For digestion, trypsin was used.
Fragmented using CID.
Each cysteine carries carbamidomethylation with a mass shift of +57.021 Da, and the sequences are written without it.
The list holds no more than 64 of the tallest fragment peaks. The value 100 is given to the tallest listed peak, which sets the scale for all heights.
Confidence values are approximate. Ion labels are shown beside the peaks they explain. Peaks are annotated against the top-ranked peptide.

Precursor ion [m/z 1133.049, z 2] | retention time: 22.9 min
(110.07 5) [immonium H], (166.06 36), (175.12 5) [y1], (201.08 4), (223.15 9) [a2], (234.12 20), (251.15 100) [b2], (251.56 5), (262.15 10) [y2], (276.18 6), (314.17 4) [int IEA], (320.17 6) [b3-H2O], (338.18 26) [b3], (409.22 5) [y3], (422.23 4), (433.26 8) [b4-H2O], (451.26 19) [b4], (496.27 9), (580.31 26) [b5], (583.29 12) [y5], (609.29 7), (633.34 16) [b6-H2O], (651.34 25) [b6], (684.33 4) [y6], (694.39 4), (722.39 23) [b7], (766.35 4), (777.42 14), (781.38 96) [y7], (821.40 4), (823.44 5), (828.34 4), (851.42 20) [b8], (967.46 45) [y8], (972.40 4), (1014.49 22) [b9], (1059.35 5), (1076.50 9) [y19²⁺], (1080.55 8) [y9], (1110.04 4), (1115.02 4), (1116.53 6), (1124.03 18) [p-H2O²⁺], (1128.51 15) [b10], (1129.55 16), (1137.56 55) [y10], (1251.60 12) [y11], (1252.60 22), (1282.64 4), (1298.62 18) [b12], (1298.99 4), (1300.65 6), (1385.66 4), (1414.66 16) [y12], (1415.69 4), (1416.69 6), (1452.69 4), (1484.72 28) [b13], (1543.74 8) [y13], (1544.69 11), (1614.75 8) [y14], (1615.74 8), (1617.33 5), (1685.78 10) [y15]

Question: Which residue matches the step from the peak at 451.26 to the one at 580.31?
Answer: A residue mass of 129.04, that of glutamate (E), matches the observed gap of 129.05.

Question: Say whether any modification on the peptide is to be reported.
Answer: No, none.

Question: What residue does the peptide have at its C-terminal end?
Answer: Arginine, i.e. R.

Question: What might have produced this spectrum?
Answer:
#1 IHSIEAAEYNGIWPTSSFSR (confidence 0.99)

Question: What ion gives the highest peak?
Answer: The peak at m/z 251.15 belongs to b2, i.e. the first 2 residues (IH), charge 1+.

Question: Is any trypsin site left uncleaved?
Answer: No.